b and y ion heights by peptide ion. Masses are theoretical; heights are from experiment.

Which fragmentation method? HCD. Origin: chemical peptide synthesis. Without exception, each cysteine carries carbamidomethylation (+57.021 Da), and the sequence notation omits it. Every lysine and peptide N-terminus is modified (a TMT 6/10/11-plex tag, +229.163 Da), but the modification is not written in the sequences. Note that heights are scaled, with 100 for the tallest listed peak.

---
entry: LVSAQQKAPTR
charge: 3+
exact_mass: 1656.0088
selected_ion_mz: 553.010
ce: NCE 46
mass: [175.119, 276.167, 343.254, 373.219, 442.323, 444.257, 529.355, 600.392, 607.387, 608.354, 642.906, 657.888, 728.450, 801.514, 856.509, 929.573, 1128.669, 1215.701, 1314.769]
abundance: [100, 3, 55, 21, 34, 19, 41, 22, 16, 6, 5, 7, 20, 4, 13, 6, 7, 11, 4]
ion: ["y1+", "y2+", "b1+", "y3+", "b2+", "y4+", "b3+", "b4+", "b7++", "y9++", "b8++", "y10++", "b5+", "y5+", "b6+", "y6+", "y8+", "y9+", "y10+"]

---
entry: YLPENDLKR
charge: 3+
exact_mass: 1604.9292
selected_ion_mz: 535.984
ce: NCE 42
mass: [175.119, 266.692, 323.234, 380.748, 393.234, 437.769, 506.318, 532.377, 550.817, 607.359, 645.461, 732.413, 846.456, 961.483, 1100.626]
abundance: [8, 89, 85, 3, 90, 12, 100, 5, 37, 12, 12, 15, 3, 20, 13]
ion: ["y1+", "y2++", "y3++", "y4++", "b1+", "y5++", "b2+", "y2+", "y7++", "y8++", "y3+", "b4+", "b5+", "b6+", "y7+"]

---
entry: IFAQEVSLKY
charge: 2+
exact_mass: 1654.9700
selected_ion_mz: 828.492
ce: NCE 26
mass: [343.254, 490.323, 539.339, 561.360, 652.423, 689.418, 737.955, 739.455, 818.461, 838.524, 917.529, 967.566, 1004.561, 1095.625, 1166.662, 1313.730]
abundance: [58, 22, 22, 24, 13, 20, 100, 39, 38, 34, 30, 21, 11, 22, 21, 51]
ion: ["b1+", "b2+", "y2+", "b3+", "y3+", "b4+", "b9++", "y4+", "b5+", "y5+", "b6+", "y6+", "b7+", "y7+", "y8+", "y9+"]

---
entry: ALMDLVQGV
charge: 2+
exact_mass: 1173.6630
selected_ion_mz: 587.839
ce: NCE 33
mass: [118.086, 175.108, 301.207, 303.166, 414.291, 545.332, 660.359, 773.443, 872.511, 1000.570, 1057.591]
abundance: [9, 8, 2, 13, 6, 6, 63, 100, 49, 6, 1]
ion: ["y1+", "y2+", "b1+", "y3+", "b2+", "b3+", "b4+", "b5+", "b6+", "b7+", "b8+"]

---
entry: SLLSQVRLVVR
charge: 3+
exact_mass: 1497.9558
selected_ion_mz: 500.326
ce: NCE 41
mass: [175.119, 274.187, 317.202, 321.724, 371.258, 373.256, 430.286, 435.288, 478.804, 486.340, 507.319, 535.346, 543.370, 563.861, 591.888, 613.395, 630.402, 642.441, 662.929, 758.461, 857.529, 956.600, 1069.684]
abundance: [100, 14, 29, 3, 4, 20, 78, 3, 6, 42, 46, 9, 54, 28, 12, 38, 28, 1, 21, 22, 5, 3, 4]
ion: ["y1+", "y2+", "b1+", "y5++", "y6++", "y3+", "b2+", "y7++", "y8++", "y4+", "b7++", "y9++", "b3+", "b8++", "y10++", "b9++", "b4+", "y5+", "b10++", "b5+", "b6+", "y8+", "y9+"]

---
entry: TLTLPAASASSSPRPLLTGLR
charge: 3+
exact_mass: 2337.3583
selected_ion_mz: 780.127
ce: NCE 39
mass: [175.119, 288.203, 331.218, 345.224, 385.250, 444.302, 446.272, 463.301, 511.827, 545.350, 555.343, 559.356, 598.859, 642.375, 658.434, 672.440, 677.894, 721.410, 755.486, 756.928, 769.493, 785.444, 792.447, 826.524, 840.973, 890.512, 897.515, 947.054, 948.039, 984.593, 997.578, 1004.581, 1022.647, 1026.089, 1082.631, 1142.662, 1680.939]
abundance: [62, 3, 45, 5, 3, 34, 8, 3, 14, 76, 6, 6, 3, 3, 100, 2, 4, 4, 2, 6, 40, 10, 6, 19, 100, 2, 27, 4, 30, 5, 3, 25, 2, 9, 16, 2, 3]
ion: ["y1+", "y2+", "b1+", "y3+", "y7++", "b2+", "y4+", "y8++", "y9++", "b3+", "y10++", "y5+", "y11++", "y12++", "b4+", "y6+", "y13++", "y14++", "b5+", "y15++", "y7+", "b14++", "y16++", "b6+", "y17++", "b16++", "y18++", "b17++", "y19++", "b8+", "b18++", "y20++", "y9+", "b19++", "b20++", "b10+", "y17+"]

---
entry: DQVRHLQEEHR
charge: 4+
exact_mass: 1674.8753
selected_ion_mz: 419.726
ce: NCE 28
mass: [156.593, 175.119, 285.635, 289.166, 312.178, 345.197, 364.716, 369.547, 412.561, 433.246, 441.220, 444.569, 455.576, 473.256, 489.788, 501.262, 552.786, 553.817, 570.263, 572.324, 618.338, 682.860, 698.322, 728.425]
abundance: [12, 80, 2, 14, 49, 20, 51, 16, 5, 100, 22, 2, 4, 12, 47, 5, 5, 23, 45, 10, 15, 10, 14, 16]
ion: ["y2++", "y1+", "y4++", "b5+++", "y2+", "b1+", "b4++", "b7+++", "b8+++", "b5++", "y3+", "y10+++", "b9+++", "b2+", "b6++", "b10+++", "y8++", "b7++", "y4+", "b3+", "b8++", "b9++", "y5+", "b4+"]

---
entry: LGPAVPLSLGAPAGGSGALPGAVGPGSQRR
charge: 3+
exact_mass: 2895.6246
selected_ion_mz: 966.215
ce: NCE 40
mass: [175.119, 331.220, 343.254, 350.696, 379.207, 400.276, 464.260, 497.328, 541.297, 568.366, 597.839, 633.357, 661.868, 667.434, 700.385, 705.384, 733.895, 757.406, 762.406, 764.487, 846.450, 856.475, 877.571, 881.969, 910.480, 964.603, 967.022, 984.533, 1010.538, 1067.080, 1077.687, 1081.586, 1115.606, 1134.708, 1165.140, 1194.670, 1200.659, 1205.745, 1249.185, 1277.696, 1322.729, 1361.764, 1523.804, 1691.894, 1819.952]
abundance: [15, 2, 24, 3, 3, 19, 2, 2, 15, 49, 4, 2, 2, 100, 3, 2, 1, 3, 2, 1, 19, 2, 10, 3, 7, 11, 3, 2, 4, 2, 5, 13, 28, 11, 3, 3, 1, 17, 7, 15, 2, 3, 2, 3, 1]
ion: ["y1+", "y2+", "b1+", "y6++", "y7++", "b2+", "y9++", "b3+", "y11++", "b4+", "y12++", "y13++", "y14++", "b5+", "y6+", "y15++", "y16++", "y7+", "y17++", "b6+", "y19++", "y8+", "b7+", "y20++", "y21++", "b8+", "y22++", "y10+", "y23++", "y24++", "b9+", "y11+", "y25++", "b10+", "y26++", "y12+", "y27++", "b11+", "y28++", "y29++", "y14+", "b29++", "y17+", "y19+", "y21+"]

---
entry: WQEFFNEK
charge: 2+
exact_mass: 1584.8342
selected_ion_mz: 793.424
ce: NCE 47
mass: [376.276, 416.250, 505.318, 544.308, 619.361, 673.351, 766.430, 820.419, 913.498, 967.488, 1042.541, 1081.530]
abundance: [65, 100, 19, 59, 19, 57, 9, 14, 4, 3, 1, 3]
ion: ["y1+", "b1+", "y2+", "b2+", "y3+", "b3+", "y4+", "b4+", "y5+", "b5+", "y6+", "b6+"]